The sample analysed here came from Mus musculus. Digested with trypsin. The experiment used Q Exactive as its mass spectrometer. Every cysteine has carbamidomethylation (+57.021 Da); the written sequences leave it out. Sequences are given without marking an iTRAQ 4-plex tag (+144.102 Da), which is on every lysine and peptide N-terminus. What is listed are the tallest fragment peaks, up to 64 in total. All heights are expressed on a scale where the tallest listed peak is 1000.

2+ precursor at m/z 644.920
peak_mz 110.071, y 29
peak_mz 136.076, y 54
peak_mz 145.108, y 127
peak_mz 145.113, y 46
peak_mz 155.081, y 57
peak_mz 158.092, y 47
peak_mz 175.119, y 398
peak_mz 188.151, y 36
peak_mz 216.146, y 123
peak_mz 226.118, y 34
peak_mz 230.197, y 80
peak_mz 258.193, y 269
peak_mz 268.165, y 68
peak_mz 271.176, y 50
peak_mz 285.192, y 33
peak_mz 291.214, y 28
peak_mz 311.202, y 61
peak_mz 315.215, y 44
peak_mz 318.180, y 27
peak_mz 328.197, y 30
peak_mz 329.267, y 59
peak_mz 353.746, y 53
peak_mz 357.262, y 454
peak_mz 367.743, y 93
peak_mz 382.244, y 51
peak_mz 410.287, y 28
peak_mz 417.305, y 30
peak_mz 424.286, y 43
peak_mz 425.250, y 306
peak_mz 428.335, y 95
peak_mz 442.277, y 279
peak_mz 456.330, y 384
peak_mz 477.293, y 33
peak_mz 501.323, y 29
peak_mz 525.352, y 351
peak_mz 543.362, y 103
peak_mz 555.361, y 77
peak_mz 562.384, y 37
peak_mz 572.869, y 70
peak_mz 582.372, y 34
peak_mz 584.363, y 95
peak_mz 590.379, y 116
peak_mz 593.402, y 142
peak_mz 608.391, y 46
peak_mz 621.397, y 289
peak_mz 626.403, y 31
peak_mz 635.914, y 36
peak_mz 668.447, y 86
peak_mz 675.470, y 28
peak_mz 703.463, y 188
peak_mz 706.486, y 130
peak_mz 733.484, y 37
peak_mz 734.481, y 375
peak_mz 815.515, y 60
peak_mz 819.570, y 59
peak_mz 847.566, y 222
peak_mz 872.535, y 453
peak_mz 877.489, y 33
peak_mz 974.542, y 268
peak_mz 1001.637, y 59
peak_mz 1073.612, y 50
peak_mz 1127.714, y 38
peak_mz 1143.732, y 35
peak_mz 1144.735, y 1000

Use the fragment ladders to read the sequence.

The precursor sits at m/z 644.920 with charge 2+, so the neutral mass is 1287.825 Da.

y series from the C-terminal end, starting value H2O + H+ (19.018):
y1 175.119: +156.101 = R
y? 442.277: +267.158 = an unresolved gap
y? 555.361: +113.084 = L/I
y? 668.447: +113.086 = L/I
y? 815.515: +147.068 = F
y? 872.535: +57.020 = G
Mass difference, last y ion to MH+: 416.30 = K(+144.10) with the terminal +144.10

b ladder as read from the N-terminus, with a proton (1.007) as the base:
b1 417.305: +416.298 = K(+144.10) with the terminal +144.10
b3 621.397: +204.092 = possibly F + G
b4 734.481: +113.084 = L/I
b5 847.566: +113.085 = L/I
b7 1001.637: +154.071 = possibly G + P
Subtracting water and the last b ion from MH+: 269.19 = possibly L/I + R

The complement of y 175.119 lies 113.08 from b 1001.637: L/I

These steps get as far as KGFLL<154.071>LR, leaving the gaps open. L = Leu or Ile.

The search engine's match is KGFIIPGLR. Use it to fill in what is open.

154.071 = PG (calculated 154.074)
Peptide mass: 1287.827 Da (calculated).

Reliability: 0.99
Fragment matches: y8 at 872.535, y1 at 175.119, b4 at 734.481, y4-NH3 at 425.250, b3 at 621.397, y4 at 442.277, b5 at 847.566, a3 at 593.402, a4 at 706.486, whole tag at 145.108, b4²⁺ at 367.743, y6 at 668.447, y5 at 555.361, internal IPG at 268.165, y7 at 815.515, a5 at 819.570, b7 at 1001.637, y2-NH3 at 271.176, y1-NH3 at 158.092, b5²⁺ at 424.286, p-H2O²⁺ at 635.914, b1 at 417.305, y3-NH3 at 328.197, b7²⁺ at 501.323, internal GFI at 318.180